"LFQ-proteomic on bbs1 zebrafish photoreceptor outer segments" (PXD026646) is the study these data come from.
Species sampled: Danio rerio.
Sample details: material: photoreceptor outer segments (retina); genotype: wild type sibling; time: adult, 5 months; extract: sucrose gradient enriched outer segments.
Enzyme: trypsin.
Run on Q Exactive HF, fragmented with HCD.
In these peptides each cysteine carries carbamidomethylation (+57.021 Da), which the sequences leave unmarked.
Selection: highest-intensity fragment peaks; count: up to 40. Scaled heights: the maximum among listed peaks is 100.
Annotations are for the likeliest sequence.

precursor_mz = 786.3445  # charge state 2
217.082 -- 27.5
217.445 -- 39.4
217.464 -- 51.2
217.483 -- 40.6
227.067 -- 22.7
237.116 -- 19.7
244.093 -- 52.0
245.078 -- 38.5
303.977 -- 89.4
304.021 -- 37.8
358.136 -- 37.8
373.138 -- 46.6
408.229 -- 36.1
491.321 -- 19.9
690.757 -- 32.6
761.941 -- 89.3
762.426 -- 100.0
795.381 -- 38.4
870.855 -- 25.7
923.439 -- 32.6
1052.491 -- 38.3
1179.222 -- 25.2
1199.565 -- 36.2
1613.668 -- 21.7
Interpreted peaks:
- 408.229: y3 +NFK
- 795.381: y6 +CVQ
- 923.439: y7 +Q
- 1052.491: y8 +E
- 1199.565: y9 +F
- 245.078: b2 +DE
- 373.138: b3 +Q
- 227.067: b2-H2O
- 217.082: a2
Top hit: DEQFEQCVQNFK
Confidence in the match: 99%
Chemical formula: C67H98N18O24S
Precursor error: +1.4 ppm
Explained intensity: 32%
Protein: Amphiphysin isoform X1 (amph, A0A8M3AXC2)
Position in protein: 36-47
Taxon: Danio rerio
Precursor neutral mass: 1570.674 Da
Stretches of unproven order: D1-E2, C7-Q9, N10-K12